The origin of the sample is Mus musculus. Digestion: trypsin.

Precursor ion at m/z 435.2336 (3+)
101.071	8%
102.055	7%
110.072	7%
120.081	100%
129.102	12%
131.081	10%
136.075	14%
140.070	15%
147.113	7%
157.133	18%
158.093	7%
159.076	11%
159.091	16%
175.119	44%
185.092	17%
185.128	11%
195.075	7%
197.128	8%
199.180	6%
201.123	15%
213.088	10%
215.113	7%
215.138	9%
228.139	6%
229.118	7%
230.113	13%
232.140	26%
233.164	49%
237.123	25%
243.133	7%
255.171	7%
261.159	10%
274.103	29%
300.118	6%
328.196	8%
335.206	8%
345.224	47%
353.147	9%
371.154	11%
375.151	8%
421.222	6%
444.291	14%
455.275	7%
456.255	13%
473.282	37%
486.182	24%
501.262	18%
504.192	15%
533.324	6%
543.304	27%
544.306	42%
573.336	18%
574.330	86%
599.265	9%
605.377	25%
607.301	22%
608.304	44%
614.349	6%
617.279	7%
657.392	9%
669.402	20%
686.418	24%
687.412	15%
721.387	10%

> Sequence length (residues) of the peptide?
The peptide has 12 residues.

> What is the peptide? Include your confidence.
ETSADILTQIGR
Est. probability: 0.99

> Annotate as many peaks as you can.
101.071 is immonium Q | 102.055 is a1 | 158.093 is y1-17 | 175.119 is y1 | 213.088 is b2-18 | 215.113 is y2-17 | 232.140 is y2 | 274.103 is internal SAD | 300.118 is b3-18 | 328.196 is y3-17 | 335.206 is y6-18^2 | 345.224 is y3 | 371.154 is b4-18 | 375.151 is internal TSAD | 455.275 is y4-18 | 456.255 is y4-17 | 473.282 is y4 | 486.182 is b5-18 | 504.192 is b5 | 574.330 is y5 | 599.265 is b6-18 | 617.279 is b6 | 669.402 is y6-18 | 687.412 is y6

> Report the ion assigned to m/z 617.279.
The identity of the m/z 617.279 peak is b6: the first 6 residues (ETSADI), charge 1+.

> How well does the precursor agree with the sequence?
Error in ppm: +0.8 (calculated m/z 435.2333).